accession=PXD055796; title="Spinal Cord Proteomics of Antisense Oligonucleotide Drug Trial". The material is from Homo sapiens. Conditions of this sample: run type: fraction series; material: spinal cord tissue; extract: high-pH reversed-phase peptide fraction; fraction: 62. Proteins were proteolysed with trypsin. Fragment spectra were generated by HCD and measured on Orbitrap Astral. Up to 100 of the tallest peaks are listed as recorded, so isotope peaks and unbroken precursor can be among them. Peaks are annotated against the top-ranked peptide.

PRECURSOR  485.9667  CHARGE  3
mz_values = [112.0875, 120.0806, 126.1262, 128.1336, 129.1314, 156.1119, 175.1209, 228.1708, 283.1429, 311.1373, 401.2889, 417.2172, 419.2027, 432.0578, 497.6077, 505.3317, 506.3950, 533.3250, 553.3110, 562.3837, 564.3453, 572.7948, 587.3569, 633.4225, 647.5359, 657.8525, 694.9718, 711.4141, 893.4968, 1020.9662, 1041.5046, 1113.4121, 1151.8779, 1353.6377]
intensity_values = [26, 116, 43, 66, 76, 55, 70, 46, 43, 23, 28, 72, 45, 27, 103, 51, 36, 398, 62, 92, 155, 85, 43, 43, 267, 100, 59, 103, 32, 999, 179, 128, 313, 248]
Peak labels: 175.1209: y1 | 401.2889: y3 | 564.3453: y4 | 711.4141: y5 | 533.3250: b2 | 505.3317: a2 | 112.0875: Imm-R-NH3 | 120.0806: Imm-F | 126.1262: tag reporter | 128.1336: tag reporter | 129.1314: tag reporter
Candidate peptides: {"(tmtpro)-LDIVFYLLR": "99%"}
Elemental formula: C65[13C]7H115N13[15N]2O16
Theoretical neutral mass: 1454.8822 Da
Mass error: -2.7 ppm
Cleavages seen: 5 of 8
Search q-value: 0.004
Source protein: 26S proteasome non-ATPase regulatory subunit 6 (PSMD6, Q15008)
Residues: 138-146
Measured neutral mass: 1454.878 Da